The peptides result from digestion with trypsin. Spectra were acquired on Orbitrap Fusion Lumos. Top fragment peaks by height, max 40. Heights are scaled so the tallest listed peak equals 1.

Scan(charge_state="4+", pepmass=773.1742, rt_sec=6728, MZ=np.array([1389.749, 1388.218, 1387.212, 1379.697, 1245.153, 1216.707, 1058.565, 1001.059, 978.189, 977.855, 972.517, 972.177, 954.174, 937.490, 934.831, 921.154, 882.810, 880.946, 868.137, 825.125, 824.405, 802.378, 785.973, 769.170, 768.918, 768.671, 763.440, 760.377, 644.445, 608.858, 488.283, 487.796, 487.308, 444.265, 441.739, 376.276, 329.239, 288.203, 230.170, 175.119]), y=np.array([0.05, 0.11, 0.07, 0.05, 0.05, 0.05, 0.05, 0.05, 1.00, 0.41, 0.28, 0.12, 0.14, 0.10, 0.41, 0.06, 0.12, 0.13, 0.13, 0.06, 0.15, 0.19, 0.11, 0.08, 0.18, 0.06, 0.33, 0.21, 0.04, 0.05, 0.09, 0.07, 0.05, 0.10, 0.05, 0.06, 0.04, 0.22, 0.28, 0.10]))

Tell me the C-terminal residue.
Arginine [R].

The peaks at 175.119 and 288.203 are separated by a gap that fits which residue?
Gap 113.084: leucine or isoleucine (L/I), residue mass 113.084.

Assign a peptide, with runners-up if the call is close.
[+229.1629]-VDNEDMNK[+229.1629]DQILLEK[+229.1629]EAELR, near certain

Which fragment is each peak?
175.119 -> y1; 230.170 -> intact tag; 288.203 -> y2; 329.239 -> b1; 444.265 -> b2; 487.308 -> int(EK[+229.1629]); 487.796 -> y6 2+; 488.283 -> y4; 608.858 -> y8 2+; 760.377 -> b9 2+; 763.440 -> y15 3+; 768.671 -> p-H2O 4+; 768.918 -> p-NH3 4+; 769.170 -> p-NH3 4+ M+1; 785.973 -> y11 2+; 802.378 -> b5; 824.405 -> b10 2+; 825.125 -> b15 3+; 868.137 -> b16 3+; 880.946 -> b11 2+; 882.810 -> y18 3+; 921.154 -> y19 3+; 934.831 -> b18 3+; 937.490 -> b12 2+; 972.517 -> b19 3+; 1216.707 -> y8

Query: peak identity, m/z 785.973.
m/z 785.973 is assigned as y11 2+, that is, the last 11 residues (QILLEKEAELR), charge 2+.

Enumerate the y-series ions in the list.
y1, y2, y4, y6, y8, y11, y15, y18 and y19.

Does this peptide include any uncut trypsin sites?
2: after K8 and K15.

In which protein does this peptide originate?
Septin (SEPTIN2, A0ABI7XG04), residues 354 to 373.